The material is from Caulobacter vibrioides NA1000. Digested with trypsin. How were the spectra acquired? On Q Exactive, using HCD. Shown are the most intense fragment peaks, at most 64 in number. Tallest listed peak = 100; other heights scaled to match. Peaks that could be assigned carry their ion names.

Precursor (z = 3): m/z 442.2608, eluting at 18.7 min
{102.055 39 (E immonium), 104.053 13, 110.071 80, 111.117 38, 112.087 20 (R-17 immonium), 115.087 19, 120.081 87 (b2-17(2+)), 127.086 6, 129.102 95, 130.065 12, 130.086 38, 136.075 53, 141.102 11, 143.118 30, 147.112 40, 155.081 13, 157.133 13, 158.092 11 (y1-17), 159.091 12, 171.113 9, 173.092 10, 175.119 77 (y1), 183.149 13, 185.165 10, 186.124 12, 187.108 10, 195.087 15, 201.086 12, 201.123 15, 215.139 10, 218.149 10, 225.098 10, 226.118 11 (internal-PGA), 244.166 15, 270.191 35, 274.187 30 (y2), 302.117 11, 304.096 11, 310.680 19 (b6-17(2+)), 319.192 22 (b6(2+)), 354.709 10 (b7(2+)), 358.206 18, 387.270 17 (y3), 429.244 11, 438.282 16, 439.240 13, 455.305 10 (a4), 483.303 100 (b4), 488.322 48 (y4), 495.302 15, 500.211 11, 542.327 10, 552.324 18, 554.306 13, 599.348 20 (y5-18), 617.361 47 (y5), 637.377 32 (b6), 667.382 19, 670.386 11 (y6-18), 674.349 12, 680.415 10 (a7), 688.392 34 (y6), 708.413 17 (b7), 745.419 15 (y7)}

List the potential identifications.
VRLNPGAETLVR
Match probability: 99%

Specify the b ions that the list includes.
b4, b6 and b7.